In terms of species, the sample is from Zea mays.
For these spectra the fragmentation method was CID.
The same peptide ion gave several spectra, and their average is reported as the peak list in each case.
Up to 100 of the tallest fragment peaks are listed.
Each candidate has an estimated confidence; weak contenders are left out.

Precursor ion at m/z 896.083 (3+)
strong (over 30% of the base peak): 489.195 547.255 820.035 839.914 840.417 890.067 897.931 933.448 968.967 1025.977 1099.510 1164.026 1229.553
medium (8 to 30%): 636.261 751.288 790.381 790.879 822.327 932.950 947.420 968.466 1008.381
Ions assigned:
547.255  y4
947.420  y7
790.381  y12(2+)
839.914  y13(2+)
932.950  y15(2+)
968.466  y16(2+)
1025.977  y17(2+)
1099.510  y18(2+)
1164.026  y19(2+)
1229.553  y20(2+)
820.035  y20(3+)
489.195  b4
636.261  b5
751.288  b6
822.327  b7
1008.381  b9
890.067  parent-18(3+)
790.879  y12(2+) iso1
840.417  y13(2+) iso1
933.448  y15(2+) iso1
968.967  y16(2+) iso1
Best candidate: EVMEFDAADVRPHLEWVDGEWR
Match probability: 90%
Modified residues: none | Calculated mass: 2685.2282 Da | Matched intensity: 96%